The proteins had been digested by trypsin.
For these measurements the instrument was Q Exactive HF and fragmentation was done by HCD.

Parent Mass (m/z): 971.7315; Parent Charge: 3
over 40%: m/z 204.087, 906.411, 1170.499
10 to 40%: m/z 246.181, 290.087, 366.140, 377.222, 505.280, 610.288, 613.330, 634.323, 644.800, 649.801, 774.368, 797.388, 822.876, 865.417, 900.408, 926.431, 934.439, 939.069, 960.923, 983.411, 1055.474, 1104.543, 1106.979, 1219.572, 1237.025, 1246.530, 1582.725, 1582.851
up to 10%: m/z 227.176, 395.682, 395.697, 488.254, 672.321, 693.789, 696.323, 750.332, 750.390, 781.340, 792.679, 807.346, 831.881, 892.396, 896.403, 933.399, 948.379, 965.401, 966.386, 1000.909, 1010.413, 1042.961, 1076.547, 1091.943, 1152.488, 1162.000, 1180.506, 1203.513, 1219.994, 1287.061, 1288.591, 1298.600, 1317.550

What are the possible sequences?
LLDDRHDS(+79.97)GLDS(+79.97)MKDEEYEQMVK (0.99)

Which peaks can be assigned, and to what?
mz,ion
227.176,b2
246.181,y2
377.222,y3
488.254,y4-NH3
505.280,y4
610.288,b11-H3PO4(2+)
613.330,b5
634.323,y5
649.801,y10(2+)
693.789,b12-H3PO4(2+)
750.390,b6
797.388,y6
807.346,y13-H3PO4(2+)
865.417,b7
892.396,y15-H3PO4(2+)
926.431,y7
934.439,b8-H3PO4
939.069,prec-H3PO4(3+)
1055.474,y8
1104.543,b10-H3PO4
1152.488,y9-H2O
1170.499,y9
1219.572,b11-H3PO4
1219.994,b20-H3PO4(2+)
1298.600,y10
1317.550,b11

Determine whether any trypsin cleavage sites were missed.
2 altogether: after R5 and K14.

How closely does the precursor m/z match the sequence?
Referenced to the computed m/z of 971.7288, the error is +2.7 ppm.

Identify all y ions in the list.
y2, y3, y4, y5, y6, y7, y8, y9 and y10.